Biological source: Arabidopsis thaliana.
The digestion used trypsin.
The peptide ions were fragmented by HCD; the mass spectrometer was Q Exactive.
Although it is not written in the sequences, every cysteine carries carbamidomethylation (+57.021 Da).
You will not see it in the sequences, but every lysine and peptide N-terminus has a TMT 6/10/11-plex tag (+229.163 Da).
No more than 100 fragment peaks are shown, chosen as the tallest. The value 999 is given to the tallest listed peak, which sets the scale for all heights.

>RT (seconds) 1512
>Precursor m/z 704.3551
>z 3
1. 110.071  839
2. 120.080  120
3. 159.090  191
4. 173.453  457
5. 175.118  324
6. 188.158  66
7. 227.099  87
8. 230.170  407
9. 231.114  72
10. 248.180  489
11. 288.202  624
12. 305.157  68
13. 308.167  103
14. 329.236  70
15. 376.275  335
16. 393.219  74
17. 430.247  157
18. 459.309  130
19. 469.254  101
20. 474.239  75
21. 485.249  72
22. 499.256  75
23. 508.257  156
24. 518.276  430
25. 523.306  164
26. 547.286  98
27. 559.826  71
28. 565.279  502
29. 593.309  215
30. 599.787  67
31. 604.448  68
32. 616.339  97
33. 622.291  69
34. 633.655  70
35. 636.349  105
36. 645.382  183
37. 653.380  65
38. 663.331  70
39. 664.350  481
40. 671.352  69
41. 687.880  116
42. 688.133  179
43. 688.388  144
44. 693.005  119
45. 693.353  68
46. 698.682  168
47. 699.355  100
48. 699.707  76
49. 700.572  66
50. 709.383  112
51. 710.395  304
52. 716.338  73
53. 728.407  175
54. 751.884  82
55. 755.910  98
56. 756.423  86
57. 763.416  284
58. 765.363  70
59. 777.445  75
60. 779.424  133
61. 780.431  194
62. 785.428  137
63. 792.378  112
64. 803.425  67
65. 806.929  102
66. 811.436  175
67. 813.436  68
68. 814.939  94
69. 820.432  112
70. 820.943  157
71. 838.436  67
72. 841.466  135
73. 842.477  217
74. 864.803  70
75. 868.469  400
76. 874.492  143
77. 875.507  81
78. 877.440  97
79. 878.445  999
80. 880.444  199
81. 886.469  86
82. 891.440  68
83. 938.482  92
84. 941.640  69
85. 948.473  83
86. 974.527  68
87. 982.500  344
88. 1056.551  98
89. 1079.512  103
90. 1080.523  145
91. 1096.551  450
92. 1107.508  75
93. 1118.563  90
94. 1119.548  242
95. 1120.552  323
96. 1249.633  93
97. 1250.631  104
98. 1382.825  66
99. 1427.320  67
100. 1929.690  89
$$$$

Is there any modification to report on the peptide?
None to report.

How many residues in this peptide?
Number of residues: 17.

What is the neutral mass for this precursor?
2110.043 Da = 3 × (m/z − 1.00728).

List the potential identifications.
AEYAVDHNNGTGALFFR (99%)

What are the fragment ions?
175.118 is y1, 469.254 is y3, 653.380 is y5, 710.395 is y6, 811.436 is y7, 868.469 is y8, 982.500 is y9, 1096.551 is y10, 430.247 is b2, 593.309 is b3, 664.350 is b4, 763.416 is b5, 878.445 is b6, 508.257 is b7(2+), 565.279 is b8(2+), 622.291 is b9(2+), 765.363 is b13(2+), 305.157 is y2-NH3, 636.349 is y5-NH3, 1079.512 is y10-NH3, 499.256 is b7-H2O(2+), 698.682 is p-NH3(3+), 110.071 is imm(H), 120.080 is imm(F), 230.170 is intact tag

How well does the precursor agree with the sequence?
Calculated m/z: 704.3551; error: 0.0 ppm.

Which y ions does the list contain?
y1, y3, y5, y6, y7, y8, y9 and y10.

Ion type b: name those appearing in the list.
b2, b3, b4, b5, b6, b7, b8, b9 and b13.

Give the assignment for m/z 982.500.
m/z: 982.500 | Ion: y9 | Description: the last 9 residues (NGTGALFFR), charge 1+